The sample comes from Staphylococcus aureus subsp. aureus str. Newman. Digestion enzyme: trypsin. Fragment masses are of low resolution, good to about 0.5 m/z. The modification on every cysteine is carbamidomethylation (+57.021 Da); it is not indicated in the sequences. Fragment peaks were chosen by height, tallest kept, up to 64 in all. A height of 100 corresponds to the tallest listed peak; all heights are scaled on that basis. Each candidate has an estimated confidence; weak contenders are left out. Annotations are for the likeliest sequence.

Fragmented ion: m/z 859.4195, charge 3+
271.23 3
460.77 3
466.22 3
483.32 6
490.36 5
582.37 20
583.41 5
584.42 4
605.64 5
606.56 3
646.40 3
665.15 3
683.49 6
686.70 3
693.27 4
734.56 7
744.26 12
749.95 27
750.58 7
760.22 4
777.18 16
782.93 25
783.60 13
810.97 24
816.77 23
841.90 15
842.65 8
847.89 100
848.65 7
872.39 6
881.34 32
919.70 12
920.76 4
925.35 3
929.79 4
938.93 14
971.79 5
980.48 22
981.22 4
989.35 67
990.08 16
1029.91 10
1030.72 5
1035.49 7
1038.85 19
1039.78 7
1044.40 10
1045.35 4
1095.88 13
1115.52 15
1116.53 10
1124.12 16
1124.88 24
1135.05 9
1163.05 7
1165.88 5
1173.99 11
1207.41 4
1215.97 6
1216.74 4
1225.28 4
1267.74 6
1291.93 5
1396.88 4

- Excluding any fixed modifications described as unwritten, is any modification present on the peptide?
  No, nothing to report.

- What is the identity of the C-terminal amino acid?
  Lysine (K)

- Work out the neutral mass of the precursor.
  2575.237 Da, where the mass equals 3 times (m/z − 1.00728).

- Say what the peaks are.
  490.36 → y5
734.56 → y7 +ED
919.70 → y9 +GK
646.40 → y12++ +ENE
760.22 → y14++ +NL
881.34 → y16++ +NK
938.93 → y17++ +D
989.35 → y18++ +T
1038.85 → y19++ +V
1095.88 → y20++ +N
1124.12 → y21++ +G
749.95 → y21+++
1173.99 → y22++ +V
782.93 → y22+++
816.77 → y23+++ +T
1044.40 → b19++
483.32 → b5-H2O
1029.91 → y19-H2O++ or y19-NH3++
1115.52 → y21-NH3++ or y21-H2O++
920.76 → y9 isotope

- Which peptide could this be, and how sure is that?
  ETVGNVTDNKNLENEGKEDKASGK
Posterior probability: 99%
Competing matches: n/a

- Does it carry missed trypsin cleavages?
  Missed sites: 3, after K10, K17 and K20.